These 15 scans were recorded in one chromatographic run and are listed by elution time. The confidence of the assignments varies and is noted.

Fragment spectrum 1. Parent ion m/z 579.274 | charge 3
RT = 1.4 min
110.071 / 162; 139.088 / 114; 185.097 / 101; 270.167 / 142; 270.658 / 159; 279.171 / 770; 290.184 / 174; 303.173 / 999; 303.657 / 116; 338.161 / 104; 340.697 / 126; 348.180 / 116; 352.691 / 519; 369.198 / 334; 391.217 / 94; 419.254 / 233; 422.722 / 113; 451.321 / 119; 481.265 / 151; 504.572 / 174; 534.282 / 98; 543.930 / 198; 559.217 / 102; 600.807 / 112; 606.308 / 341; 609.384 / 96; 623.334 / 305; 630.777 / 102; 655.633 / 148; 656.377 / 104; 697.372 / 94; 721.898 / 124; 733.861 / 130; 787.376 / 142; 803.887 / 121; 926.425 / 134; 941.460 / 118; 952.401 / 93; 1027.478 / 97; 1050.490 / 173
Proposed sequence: (tmtpro)-NMM(ox)AAC(cam)DPRHGR (30%); (tmtpro)-NM(ox)MAAC(cam)DPRHGR (30%)
Positional isomers that this scan does not fully resolve.
Ion assignments (best match):
303.173  y5-NH3++
369.198  y3
419.254  b1
110.071  H immonium
391.217  internal PRH

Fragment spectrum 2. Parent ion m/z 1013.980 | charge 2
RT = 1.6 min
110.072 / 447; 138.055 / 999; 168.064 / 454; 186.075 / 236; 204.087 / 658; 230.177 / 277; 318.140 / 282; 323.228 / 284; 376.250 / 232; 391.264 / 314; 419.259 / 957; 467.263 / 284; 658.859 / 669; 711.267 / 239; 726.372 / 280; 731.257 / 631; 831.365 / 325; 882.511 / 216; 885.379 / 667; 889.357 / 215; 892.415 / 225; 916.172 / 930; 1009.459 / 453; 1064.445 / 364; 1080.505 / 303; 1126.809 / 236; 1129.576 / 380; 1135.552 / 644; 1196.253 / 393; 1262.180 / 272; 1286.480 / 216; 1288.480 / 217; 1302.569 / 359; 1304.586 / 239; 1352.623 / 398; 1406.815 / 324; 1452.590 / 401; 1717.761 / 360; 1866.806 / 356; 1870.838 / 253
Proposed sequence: (tmtpro)-NPC(cam)TDGTHDC(cam)NK(tmtpro) (90%)
Elemental formula: C69[13C]14H133N21[15N]4O29S2; Monoisotopic mass: 2025.9494 Da; Backbone bonds with an ion: 3 of 11; Order taken from the database: P2-D5, G6-D9, C10-K12
Ion assignments:
419.259  b1
1135.552  y7
110.072  H immonium
1302.569  b9
391.264  a1
892.415  b5

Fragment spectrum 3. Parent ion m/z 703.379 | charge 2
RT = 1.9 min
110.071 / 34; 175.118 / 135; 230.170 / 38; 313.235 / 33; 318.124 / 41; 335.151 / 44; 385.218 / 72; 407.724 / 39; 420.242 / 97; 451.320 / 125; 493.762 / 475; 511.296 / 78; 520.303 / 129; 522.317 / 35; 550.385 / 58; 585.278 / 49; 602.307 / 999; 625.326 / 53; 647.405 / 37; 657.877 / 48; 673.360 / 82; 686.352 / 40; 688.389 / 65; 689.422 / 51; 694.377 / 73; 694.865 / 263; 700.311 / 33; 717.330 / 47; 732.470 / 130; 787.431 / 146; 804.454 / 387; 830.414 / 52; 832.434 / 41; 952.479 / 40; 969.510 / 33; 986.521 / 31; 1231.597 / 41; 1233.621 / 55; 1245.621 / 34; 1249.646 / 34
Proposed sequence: (tmtpro)-DLRDPAVC(cam)R (99%)
Elemental formula: C52[13C]7H101N17[15N]2O18S; Monoisotopic mass: 1404.7468 Da; Backbone bonds with an ion: 5 of 8; Order taken from the database: L2-R3, P5-V7
Ion assignments:
602.307  y5
493.762  y8++
804.454  b4
694.865  p-NH3++
787.431  b4-NH3
175.118  y1
420.242  b1
694.377  p-H2O++
385.218  internal LRD
689.422  b3
585.278  y5-NH3
717.330  y6
335.151  y2
318.124  y2-NH3
700.311  y6-NH3
986.521  y8

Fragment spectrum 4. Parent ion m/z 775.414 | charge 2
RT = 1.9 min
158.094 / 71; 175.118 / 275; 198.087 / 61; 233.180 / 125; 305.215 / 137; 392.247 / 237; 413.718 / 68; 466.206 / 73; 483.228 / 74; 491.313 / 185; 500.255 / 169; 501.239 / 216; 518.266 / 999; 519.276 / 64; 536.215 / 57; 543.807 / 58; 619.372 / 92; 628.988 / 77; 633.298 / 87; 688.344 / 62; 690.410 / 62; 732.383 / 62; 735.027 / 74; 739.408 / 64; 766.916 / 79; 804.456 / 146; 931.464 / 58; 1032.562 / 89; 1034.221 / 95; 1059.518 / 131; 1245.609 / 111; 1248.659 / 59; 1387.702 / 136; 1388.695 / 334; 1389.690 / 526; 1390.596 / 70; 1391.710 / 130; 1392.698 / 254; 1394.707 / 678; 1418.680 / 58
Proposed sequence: (tmtpro)-SVQANLDQSQR (99%)
Elemental formula: C57[13C]7H109N19[15N]2O23; Monoisotopic mass: 1548.8181 Da; Backbone bonds with an ion: 8 of 10; Order taken from the database: Q8-Q10
Ion assignments:
518.266  y4
175.118  y1
392.247  b1
501.239  y4-NH3
491.313  b2
500.255  y4-H2O
804.456  b5
305.215  intact tag
1059.518  y9
619.372  b3
1032.562  b7
633.298  y5
766.916  p-NH3++
158.094  y1-NH3
690.410  b4
931.464  y8

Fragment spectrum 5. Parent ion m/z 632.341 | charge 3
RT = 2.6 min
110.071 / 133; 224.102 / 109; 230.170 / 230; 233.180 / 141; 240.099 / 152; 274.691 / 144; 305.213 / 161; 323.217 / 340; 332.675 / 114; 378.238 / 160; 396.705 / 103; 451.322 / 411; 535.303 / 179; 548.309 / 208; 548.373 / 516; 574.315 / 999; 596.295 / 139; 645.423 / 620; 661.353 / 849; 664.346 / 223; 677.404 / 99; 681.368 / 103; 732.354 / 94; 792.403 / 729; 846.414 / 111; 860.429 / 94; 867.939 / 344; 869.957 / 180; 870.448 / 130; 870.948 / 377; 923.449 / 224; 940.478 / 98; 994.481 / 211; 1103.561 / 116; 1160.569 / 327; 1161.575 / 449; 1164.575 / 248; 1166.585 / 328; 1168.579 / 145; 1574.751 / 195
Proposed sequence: (tmtpro)-TEEQMAQQPPK(tmtpro) (99%)
Elemental formula: C69[13C]14H137N17[15N]4O26S; Monoisotopic mass: 1894.0115 Da; Backbone bonds with an ion: 8 of 10; Order taken from the database: T1-E2
Ion assignments:
792.403  b4
645.423  y3
548.373  y2
451.322  y1
323.217  y3++
923.449  b5
664.346  b3
994.481  b6
535.303  b2
305.213  intact tag
274.691  y2++

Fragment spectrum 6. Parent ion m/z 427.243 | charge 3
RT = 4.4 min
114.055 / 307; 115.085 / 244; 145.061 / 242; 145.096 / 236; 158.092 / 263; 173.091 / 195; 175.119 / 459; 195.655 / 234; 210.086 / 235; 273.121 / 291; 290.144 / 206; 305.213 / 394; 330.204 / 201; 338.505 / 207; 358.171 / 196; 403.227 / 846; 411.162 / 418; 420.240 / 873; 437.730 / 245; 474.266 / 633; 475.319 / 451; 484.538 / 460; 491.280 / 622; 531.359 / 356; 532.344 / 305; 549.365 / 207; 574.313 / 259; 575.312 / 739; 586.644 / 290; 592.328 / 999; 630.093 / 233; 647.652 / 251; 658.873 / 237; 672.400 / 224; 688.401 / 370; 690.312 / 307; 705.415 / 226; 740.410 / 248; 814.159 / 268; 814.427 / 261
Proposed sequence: (tmtpro)-DATLTALDR (99%)
Elemental formula: C48[13C]7H95N13[15N]2O19; Monoisotopic mass: 1278.7104 Da; Backbone bonds with an ion: 8 of 8; Order taken from the database: none
Ion assignments:
592.328  b3
420.240  b1
403.227  y3
575.312  y5
474.266  y4
491.280  b2
175.119  y1
305.213  intact tag
688.401  y6
273.121  y2-NH3
158.092  y1-NH3
574.313  b3-H2O
145.096  internal AT-CO
705.415  b4
290.144  y2
173.091  internal AT

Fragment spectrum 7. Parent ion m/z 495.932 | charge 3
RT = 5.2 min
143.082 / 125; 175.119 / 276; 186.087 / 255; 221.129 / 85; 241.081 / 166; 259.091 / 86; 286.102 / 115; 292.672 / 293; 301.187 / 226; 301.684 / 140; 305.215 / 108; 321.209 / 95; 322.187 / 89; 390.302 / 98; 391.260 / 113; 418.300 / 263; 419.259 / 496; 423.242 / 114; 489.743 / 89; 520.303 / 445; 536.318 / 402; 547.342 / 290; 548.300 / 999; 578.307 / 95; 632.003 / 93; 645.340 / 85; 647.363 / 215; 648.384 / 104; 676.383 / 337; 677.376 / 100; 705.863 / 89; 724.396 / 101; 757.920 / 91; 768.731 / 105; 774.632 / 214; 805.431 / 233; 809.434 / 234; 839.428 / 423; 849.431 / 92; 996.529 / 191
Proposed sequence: (tmtpro)-NEVDSTLTFR (99%)
Elemental formula: C58[13C]7H105N15[15N]2O22; Monoisotopic mass: 1484.7796 Da; Backbone bonds with an ion: 9 of 9; Order taken from the database: none
Ion assignments:
548.300  b2
419.259  b1
520.303  a2
839.428  y7
536.318  y4
175.119  y1
647.363  b3
423.242  y3
391.260  a1
305.215  intact tag
724.396  y6
849.431  b5
322.187  y2

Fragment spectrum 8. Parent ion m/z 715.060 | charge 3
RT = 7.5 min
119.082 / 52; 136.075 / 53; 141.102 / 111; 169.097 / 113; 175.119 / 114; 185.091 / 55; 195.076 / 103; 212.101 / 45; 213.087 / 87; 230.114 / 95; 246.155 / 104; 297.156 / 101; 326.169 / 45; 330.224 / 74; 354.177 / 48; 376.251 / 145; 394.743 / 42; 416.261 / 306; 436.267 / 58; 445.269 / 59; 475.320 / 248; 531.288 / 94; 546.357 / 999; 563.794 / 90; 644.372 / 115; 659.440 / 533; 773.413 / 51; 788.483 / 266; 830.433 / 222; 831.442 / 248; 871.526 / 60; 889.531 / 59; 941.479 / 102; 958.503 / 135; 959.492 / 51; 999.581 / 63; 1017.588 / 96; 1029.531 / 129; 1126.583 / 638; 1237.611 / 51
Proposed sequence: (tmtpro)-AVAIETQPAQGELDAVAR (99%)
Elemental formula: C86[13C]7H156N24[15N]2O31; Monoisotopic mass: 2142.1605 Da; Backbone bonds with an ion: 15 of 17; Order taken from the database: A9-Q10, A15-V16
Ion assignments:
546.357  b3
1126.583  y11
659.440  b4
416.261  y4
788.483  b5
475.320  b2
830.433  y8
376.251  b1
1029.531  y10
644.372  y6
175.119  y1
169.097  internal PA
141.102  internal PA-CO
246.155  y2
297.156  internal QPA
1017.588  b7
230.114  internal TQ
531.288  y5
563.794  y11++
999.581  b7-H2O
871.526  b6-H2O
889.531  b6
773.413  y7
1237.611  y12-NH3
354.177  internal PAQG
212.101  internal TQ-H2O

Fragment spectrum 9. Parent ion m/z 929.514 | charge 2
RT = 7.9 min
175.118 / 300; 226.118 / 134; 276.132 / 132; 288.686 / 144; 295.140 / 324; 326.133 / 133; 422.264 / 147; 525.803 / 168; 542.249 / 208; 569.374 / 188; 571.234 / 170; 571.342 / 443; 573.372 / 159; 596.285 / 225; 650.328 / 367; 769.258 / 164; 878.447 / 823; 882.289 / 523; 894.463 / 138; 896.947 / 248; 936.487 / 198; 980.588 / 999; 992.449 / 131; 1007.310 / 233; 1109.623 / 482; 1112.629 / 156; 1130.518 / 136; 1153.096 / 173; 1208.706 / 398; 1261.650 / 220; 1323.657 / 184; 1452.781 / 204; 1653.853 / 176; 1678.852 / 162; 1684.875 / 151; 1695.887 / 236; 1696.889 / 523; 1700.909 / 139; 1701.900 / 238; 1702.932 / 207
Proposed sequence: (tmtpro)-TEDVEPQSVPLLAR (90%)
Elemental formula: C75[13C]7H137N19[15N]2O27; Monoisotopic mass: 1857.0168 Da; Backbone bonds with an ion: 6 of 13; Order taken from the database: E2-D3, P6-V9, P10-A13
Ion assignments:
980.588  y9
878.447  b5
1109.623  y10
1208.706  y11
650.328  b3
175.118  y1
1452.781  y13
569.374  y5

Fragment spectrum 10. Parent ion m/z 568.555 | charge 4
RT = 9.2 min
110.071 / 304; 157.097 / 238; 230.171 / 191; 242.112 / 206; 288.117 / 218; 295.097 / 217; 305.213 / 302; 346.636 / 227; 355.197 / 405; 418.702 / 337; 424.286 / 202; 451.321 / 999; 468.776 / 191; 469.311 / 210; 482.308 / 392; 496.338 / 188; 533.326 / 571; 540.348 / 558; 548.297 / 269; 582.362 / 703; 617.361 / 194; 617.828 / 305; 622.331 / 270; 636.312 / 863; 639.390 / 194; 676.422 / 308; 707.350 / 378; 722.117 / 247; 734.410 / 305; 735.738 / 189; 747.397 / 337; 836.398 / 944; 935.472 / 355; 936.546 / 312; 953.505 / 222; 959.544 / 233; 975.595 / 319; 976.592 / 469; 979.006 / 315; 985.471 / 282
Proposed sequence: (tmtpro)-SEDAEVLDATPSGIMK(tmtpro) (90%)
Elemental formula: C85[13C]14H165N19[15N]4O34S; Monoisotopic mass: 2270.1961 Da; Backbone bonds with an ion: 7 of 15; Order taken from the database: S1-D3, L7-T10, P11-I14
Ion assignments:
451.321  y1
836.398  b5
636.312  b3
582.362  y2
355.197  internal PSGI
707.350  b4
935.472  b6
936.546  y6
305.213  intact tag
288.117  internal DAT
242.112  internal PSG
468.776  y6++

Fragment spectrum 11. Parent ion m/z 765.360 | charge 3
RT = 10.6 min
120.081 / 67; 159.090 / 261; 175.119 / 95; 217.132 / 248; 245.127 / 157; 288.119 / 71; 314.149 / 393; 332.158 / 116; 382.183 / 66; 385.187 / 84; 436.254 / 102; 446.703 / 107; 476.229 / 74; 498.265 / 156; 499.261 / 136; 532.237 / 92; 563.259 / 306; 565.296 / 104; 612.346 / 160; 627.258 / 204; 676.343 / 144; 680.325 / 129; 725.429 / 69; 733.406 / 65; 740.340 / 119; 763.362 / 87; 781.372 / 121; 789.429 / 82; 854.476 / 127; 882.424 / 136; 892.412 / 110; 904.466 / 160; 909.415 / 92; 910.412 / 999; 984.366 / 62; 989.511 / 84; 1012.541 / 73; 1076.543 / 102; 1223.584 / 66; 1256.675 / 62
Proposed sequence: (tmtpro)-MEDTEPFSAELLSAM(ox)M(ox)R (99%)
Elemental formula: C90[13C]7H157N21[15N]2O34S3; Monoisotopic mass: 2293.0601 Da; Backbone bonds with an ion: 8 of 16; Order taken from the database: P6-L11, S13-M16
Ion assignments:
910.412  b5
314.149  internal PFS-H2O
563.259  y5-CH4SO
627.258  y5
676.343  y6-CH4SO
680.325  b3
781.372  b4
740.340  y6
332.158  internal PFS
565.296  b2
436.254  b1
1076.543  y10-CH4SO
175.119  y1
532.237  internal PFSAE
763.362  b4-H2O
989.511  y9-CH4SO
789.429  y7-CH4SO
476.229  y4-CH4SO
288.119  internal SAE
120.081  F immonium

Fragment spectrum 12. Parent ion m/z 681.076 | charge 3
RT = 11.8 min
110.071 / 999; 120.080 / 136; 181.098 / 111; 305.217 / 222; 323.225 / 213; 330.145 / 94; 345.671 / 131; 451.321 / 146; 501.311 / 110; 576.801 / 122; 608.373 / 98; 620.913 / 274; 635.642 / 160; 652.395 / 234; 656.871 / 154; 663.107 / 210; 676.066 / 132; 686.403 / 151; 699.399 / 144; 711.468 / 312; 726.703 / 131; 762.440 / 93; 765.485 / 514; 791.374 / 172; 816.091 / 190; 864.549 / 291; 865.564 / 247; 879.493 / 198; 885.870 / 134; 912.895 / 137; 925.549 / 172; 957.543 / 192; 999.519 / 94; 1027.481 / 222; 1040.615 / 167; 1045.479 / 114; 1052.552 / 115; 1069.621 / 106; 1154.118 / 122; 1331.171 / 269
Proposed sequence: (tmtpro)-ALYIVHPTMFIK(tmtpro) (99%)
Elemental formula: C86[13C]14H159N17[15N]4O21S; Monoisotopic mass: 2040.2091 Da; Backbone bonds with an ion: 6 of 11; Order taken from the database: A1-Y3, P7-M9, F10-I11
Ion assignments:
110.071  H immonium
765.485  b4
711.468  y3
864.549  b5
652.395  b3
305.217  intact tag
925.549  y5-H2O
1040.615  y6
656.871  b9-H2O++
686.403  y9-H2O++
451.321  y1
120.080  F immonium
501.311  b6++

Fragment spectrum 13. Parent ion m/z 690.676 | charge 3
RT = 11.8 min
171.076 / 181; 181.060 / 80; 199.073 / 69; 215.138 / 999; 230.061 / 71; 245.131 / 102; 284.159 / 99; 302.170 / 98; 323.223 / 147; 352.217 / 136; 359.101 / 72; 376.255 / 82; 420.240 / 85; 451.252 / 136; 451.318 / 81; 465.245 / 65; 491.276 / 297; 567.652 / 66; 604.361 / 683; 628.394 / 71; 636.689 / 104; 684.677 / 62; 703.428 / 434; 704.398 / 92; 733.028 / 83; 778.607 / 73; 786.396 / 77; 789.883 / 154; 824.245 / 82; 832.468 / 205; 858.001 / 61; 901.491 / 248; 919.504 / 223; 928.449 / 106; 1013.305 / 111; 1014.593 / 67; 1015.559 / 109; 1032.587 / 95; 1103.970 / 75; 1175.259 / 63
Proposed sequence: (tmtpro)-ADLVESLC(cam)SESTATSPV (99%)
Elemental formula: C80[13C]7H145N19[15N]2O34S; Monoisotopic mass: 2069.0159 Da; Backbone bonds with an ion: 9 of 16; Order taken from the database: C8-T14, P16-V17
Ion assignments:
215.138  y2
604.361  b3
703.428  b4
491.276  b2
901.491  b6-H2O
919.504  b6
832.468  b5
284.159  y3-H2O
302.170  y3
1032.587  b7
376.255  b1
684.677  p-H2O+++

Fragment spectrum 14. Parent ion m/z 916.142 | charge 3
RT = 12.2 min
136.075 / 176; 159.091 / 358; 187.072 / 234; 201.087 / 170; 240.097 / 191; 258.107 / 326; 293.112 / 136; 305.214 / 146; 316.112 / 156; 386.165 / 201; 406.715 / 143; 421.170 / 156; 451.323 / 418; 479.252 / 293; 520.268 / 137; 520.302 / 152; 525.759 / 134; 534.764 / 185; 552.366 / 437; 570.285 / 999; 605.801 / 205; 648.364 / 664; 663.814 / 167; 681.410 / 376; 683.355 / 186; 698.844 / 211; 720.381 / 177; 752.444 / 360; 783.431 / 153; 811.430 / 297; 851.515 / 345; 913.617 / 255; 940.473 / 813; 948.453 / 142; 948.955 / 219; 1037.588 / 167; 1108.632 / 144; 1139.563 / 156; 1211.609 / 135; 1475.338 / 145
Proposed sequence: (tmtpro)-SQQYEQAADAELAWVAETK(tmtpro) (99%)
Elemental formula: C109[13C]14H190N26[15N]4O40; Monoisotopic mass: 2745.4107 Da; Backbone bonds with an ion: 12 of 18; Order taken from the database: S1-Q2, Q6-A7, A8-L12
Ion assignments:
940.473  b5
648.364  b3
552.366  y2
451.323  y1
681.410  y3
752.444  y4
159.091  W immonium
851.515  y5
258.107  internal EQ
811.430  b4
187.072  internal AD
386.165  internal QAAD
240.097  internal EQ-H2O
136.075  Y immonium
201.087  internal AE
1037.588  y6
421.170  internal QYE
1139.563  b7
316.112  internal DAE
783.431  a4
520.302  b2
305.214  intact tag
1108.632  y7
293.112  internal YE

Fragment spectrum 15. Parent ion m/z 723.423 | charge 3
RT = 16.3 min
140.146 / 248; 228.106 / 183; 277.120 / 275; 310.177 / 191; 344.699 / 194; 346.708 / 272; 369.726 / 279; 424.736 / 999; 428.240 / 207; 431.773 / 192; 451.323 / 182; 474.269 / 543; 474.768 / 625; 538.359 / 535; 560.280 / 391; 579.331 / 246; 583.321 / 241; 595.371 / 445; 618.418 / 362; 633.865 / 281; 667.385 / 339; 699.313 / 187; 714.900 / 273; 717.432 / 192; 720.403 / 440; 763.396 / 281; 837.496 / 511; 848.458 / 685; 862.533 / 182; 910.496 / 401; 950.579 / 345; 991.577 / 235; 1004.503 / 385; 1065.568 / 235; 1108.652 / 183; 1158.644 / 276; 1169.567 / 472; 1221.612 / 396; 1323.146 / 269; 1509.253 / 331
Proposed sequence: (tmtpro)-AC(cam)ALQVLSAILEGSK(tmtpro) (99%)
Elemental formula: C83[13C]14H168N20[15N]4O28S; Monoisotopic mass: 2167.2532 Da; Backbone bonds with an ion: 8 of 14; Order taken from the database: A1-L4, V6-L7, S8-A9, L11-E12
Ion assignments:
848.458  b5
538.359  y2
837.496  y5
595.371  y3
720.403  b4
950.579  y6
579.331  a3
717.432  p-H2O+++
1108.652  y8
451.323  y1

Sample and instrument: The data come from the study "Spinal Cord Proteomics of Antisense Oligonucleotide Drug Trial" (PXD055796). Sample species: Homo sapiens. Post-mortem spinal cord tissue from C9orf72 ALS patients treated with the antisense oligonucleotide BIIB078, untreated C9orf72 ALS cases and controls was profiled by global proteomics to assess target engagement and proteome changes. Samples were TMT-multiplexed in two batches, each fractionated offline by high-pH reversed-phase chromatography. Recorded for this sample: run type: fraction series; material: spinal cord tissue; extract: high-pH reversed-phase peptide fraction; fraction: 56. Digestion: trypsin. Instrument: Orbitrap Astral, HCD.